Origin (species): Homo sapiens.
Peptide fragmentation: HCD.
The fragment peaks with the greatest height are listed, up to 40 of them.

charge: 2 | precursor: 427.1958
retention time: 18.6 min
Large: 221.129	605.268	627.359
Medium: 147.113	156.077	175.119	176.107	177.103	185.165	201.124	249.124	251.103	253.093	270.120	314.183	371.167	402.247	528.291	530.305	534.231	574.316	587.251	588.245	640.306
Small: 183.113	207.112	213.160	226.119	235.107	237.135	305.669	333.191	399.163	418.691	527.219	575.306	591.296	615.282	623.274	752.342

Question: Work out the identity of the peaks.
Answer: y1 +H = 156.077 | y2 +N = 270.120 | y3 +T = 371.167 | y4 +Y = 534.231 | y5 +A = 605.268 | y6 +F = 752.342 | b2 +TF = 249.124 | y2-NH3 = 253.093 | y5-NH3 = 588.245 | a2 = 221.129 | internal AY-CO = 207.112 | internal AY = 235.107

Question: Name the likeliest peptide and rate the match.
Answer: {"TFAYTNH": 0.99}

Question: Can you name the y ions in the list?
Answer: y1, y2, y3, y4, y5 and y6.

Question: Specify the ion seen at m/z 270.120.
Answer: Peak at m/z 270.120, assigned y2: the last 2 residues (NH), charge 1+.

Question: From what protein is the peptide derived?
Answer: Glycogen phosphorylase, liver form (PYGL, P06737), residues 372 to 378.

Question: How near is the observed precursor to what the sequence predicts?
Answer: A theoretical m/z of 427.1956 puts the error at +0.5 ppm.